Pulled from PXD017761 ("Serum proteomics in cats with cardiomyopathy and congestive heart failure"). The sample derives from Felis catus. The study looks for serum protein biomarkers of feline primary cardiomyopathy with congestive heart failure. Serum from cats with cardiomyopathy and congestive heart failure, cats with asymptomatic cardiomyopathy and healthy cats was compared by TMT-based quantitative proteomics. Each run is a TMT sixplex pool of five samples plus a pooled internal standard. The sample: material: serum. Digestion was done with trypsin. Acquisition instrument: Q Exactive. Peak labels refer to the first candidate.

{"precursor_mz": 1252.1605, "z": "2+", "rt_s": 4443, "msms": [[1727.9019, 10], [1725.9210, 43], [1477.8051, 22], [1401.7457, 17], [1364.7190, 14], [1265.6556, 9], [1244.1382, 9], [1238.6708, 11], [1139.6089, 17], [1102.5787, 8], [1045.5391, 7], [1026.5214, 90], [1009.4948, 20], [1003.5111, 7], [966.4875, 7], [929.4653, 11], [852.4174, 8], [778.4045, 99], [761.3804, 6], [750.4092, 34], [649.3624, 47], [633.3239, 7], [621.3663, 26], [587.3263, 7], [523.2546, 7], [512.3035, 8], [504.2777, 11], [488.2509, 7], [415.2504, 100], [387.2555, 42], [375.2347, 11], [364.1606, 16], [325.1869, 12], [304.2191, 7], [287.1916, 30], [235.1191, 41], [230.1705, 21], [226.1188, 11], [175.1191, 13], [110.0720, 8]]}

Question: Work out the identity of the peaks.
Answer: y1 +R (175.1191) | y3 +LS (375.2347) | y4 +E (504.2777) | y5 +E (633.3239) | y6 +Q (761.3804) | y8 +PA (929.4653) | y9 +P (1026.5214) | y10 +L (1139.6089) | y11 +V (1238.6708) | y12 +Y (1401.7457) | y15 +PQV (1725.9210) | b1 +(tmt)-G (287.1916) | b2 +Q (415.2504) | b3 +P (512.3035) | b4 +H (649.3624) | b5 +E (778.4045) | b7 +PQ (1003.5111) | b8 +V (1102.5787) | b9 +Y (1265.6556) | b10 +V (1364.7190) | b11 +L (1477.8051) | y9-NH3 (1009.4948) | a2 (387.2555) | a4 (621.3663) | a5 (750.4092) | int QP (226.1188) | int PH (235.1191) | int PQV (325.1869) | int PHE (364.1606) | int PQVY (488.2509) | int PPAQE (523.2546) | imm(H) (110.0720) | cleaved tag (230.1705)

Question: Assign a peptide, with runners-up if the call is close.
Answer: (tmt)-GQPHEPQVYVLPPAQEELSR (confidence 99%)